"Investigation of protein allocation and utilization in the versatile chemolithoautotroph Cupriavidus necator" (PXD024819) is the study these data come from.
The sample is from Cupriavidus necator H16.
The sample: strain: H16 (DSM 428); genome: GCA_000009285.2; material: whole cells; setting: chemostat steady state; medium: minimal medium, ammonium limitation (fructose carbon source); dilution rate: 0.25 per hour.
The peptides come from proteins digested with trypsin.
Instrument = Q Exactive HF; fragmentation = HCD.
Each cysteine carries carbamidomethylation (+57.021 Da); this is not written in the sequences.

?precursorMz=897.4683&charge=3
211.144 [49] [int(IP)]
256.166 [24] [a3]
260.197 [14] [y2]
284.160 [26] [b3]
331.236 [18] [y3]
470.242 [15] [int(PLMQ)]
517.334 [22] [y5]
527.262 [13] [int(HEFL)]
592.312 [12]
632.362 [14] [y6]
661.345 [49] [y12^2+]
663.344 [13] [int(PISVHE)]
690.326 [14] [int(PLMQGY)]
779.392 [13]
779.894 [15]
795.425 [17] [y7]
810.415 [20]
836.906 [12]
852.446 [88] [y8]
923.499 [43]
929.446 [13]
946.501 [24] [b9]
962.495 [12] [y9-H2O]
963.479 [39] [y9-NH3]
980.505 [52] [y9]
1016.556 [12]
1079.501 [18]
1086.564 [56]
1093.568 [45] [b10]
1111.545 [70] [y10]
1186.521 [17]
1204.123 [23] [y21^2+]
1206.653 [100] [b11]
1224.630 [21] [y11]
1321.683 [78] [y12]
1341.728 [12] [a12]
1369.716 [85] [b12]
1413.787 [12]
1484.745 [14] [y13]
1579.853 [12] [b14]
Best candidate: [+26.0157]-SGIPISVHEFLYPLMQGYDSVALK
Conf.: 70%